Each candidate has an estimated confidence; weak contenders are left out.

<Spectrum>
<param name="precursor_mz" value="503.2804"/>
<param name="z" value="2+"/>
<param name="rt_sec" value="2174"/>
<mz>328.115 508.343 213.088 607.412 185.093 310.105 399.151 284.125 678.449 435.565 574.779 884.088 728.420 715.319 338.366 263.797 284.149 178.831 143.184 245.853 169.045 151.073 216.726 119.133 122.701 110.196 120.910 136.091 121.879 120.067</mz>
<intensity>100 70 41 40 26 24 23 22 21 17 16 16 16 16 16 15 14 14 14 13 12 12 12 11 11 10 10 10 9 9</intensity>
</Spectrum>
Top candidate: DPDAVGK[+304.2071] (0.85); or anything else (0.15)
Modifications: a TMTpro tag on K7
Chemical formula: C37[13C]7H73N9[15N]2O15
Precursor mass error: -0.1 ppm
Matched intensity: 57%
Cleavages seen: 4 of 6
Protein: NADH dehydrogenase [ubiquinone] 1 alpha subcomplex subunit 9, mitochondrial (Ndufa9, Q9DC69)
Position in protein: 255-261
Measured neutral mass: 1004.546 Da
Order not shown by the fragments: D1-P2, G6-K7
Ion assignments: a2 = 185.093, b2 = 213.088, int. PDA = 284.125, b3-H2O = 310.105, b3 = 328.115, b4 = 399.151, y2 = 508.343, y3 = 607.412, y4 = 678.449

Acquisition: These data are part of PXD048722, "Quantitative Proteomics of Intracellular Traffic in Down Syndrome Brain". The sample is from Mus musculus. The protease here was trypsin. These spectra were measured on Orbitrap Fusion.